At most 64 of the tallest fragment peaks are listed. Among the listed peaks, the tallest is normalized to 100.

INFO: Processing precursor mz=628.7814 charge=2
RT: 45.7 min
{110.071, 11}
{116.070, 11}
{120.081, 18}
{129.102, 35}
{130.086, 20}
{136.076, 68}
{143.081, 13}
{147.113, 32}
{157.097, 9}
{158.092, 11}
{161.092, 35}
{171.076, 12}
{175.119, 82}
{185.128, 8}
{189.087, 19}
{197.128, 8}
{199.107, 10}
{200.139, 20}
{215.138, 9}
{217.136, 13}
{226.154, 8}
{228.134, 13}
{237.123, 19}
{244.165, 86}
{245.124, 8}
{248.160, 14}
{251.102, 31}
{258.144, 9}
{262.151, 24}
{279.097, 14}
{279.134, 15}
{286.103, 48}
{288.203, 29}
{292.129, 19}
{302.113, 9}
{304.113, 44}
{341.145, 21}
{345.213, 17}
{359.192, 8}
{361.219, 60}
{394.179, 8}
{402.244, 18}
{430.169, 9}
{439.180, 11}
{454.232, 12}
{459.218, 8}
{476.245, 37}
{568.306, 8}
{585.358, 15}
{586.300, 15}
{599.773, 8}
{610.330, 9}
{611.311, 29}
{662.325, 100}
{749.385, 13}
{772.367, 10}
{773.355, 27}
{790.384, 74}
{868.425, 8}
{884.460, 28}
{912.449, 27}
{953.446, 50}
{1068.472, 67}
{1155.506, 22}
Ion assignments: 175.119: y1+ +R; 262.151: y2+ +S; 361.219: y3+ +V; 476.245: y4+ +D; 662.325: y5+ +W; 790.384: y6+ +Q; 953.446: y7+ +Y; 1068.472: y8+ +D; 1155.506: y9+ +S; 189.087: b2+ +TS; 304.113: b3+ +D; 158.092: y1-NH3+; 245.124: y2-NH3+; 459.218: y4-NH3+; 772.367: y6-H2O+; 773.355: y6-NH3+; 171.076: b2-H2O+; 286.103: b3-H2O+; 161.092: a2+; 251.102: internal DY-CO; 279.097: internal DY; 292.129: internal YQ; 302.113: internal WD; 430.169: internal QWD; 136.076: immonium Y
Best match: TSDYQWDVSR (confidence 0.99)
Modified residues: none
Matched intensity: 57%
Protein's organism: Homo sapiens
Residues the ladder does not order: none

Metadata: Material from Homo sapiens was analysed. Sample conditions: clinical group: histologically normal; time: adult; material: B cells; extract: basic reversed-phase peptide fractionation; method: basic reversed-phase fractionation, LTQ Orbitrap Elite; fraction: 24. Fragment ions were generated by HCD.